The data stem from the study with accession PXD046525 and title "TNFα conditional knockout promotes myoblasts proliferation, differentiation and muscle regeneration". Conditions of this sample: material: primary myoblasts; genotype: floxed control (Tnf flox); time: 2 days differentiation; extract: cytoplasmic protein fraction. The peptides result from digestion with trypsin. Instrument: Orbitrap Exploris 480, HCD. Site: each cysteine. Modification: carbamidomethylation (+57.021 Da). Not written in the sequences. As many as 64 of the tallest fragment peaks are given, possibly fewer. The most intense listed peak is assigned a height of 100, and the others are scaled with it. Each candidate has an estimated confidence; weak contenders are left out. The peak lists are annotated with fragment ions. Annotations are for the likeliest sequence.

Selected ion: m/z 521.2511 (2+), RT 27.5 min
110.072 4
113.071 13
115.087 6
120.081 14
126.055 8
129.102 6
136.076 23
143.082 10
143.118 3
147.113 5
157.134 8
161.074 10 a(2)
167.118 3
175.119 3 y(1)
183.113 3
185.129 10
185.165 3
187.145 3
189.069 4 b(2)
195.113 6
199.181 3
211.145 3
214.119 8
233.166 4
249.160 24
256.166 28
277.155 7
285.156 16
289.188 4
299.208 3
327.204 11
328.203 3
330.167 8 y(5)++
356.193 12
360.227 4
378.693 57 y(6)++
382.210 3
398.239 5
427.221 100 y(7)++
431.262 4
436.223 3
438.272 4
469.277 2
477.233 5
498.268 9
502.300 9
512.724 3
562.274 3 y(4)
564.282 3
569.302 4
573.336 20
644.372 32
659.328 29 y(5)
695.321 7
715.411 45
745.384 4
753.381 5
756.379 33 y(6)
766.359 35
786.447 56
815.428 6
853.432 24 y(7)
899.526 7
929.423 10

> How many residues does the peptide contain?
9 amino acid residues.

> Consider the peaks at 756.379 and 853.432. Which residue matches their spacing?
Between the peaks lies a gap of 97.053, matching proline (P), for which the residue mass is 97.053.

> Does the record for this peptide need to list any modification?
No, none.

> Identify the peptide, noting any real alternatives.
GMPPPSNWR [high]
Likely also present: AAIAAAAAAAAAK (2+), giving b(2) 143.082, y(1) 147.113, b(3) 256.166, y(3) 289.188, b(4) 327.204, y(4) 360.227, b(5) 398.239, y(5) 431.262, b(6) 469.277, y(6) 502.300, y(7) 573.336, y(8) 644.372, y(9) 715.411, y(10) 786.447, y(11) 899.526